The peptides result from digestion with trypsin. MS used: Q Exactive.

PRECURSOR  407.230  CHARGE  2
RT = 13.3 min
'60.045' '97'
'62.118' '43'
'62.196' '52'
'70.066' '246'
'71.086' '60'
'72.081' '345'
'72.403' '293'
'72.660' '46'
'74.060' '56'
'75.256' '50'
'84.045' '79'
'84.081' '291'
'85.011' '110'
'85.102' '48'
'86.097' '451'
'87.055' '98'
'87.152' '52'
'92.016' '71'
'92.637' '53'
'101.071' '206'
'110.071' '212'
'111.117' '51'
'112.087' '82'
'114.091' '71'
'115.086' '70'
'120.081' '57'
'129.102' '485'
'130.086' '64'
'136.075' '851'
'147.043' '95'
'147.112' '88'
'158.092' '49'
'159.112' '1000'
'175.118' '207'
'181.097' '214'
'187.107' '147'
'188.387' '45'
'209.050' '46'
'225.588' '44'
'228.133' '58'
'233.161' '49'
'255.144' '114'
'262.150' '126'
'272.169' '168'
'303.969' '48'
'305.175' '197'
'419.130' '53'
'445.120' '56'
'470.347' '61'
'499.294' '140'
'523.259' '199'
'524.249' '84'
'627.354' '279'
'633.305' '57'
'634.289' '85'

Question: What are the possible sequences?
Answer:
#1 SVQLNPR 90%

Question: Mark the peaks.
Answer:
ion	m/z
y1+	175.12
y2+	272.17
y4+	499.29
y5+	627.35
b2+	187.11
y1-NH3+	158.09
y2-NH3+	255.14
a1+	60.05
a2+	159.11
imm(P)	70.07
imm(V)	72.08
imm(Q-NH3)	84.05
imm(L/I)	86.10
imm(N)	87.06
imm(Q)	101.07
imm(R-NH3)	112.09

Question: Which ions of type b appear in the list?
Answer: b2.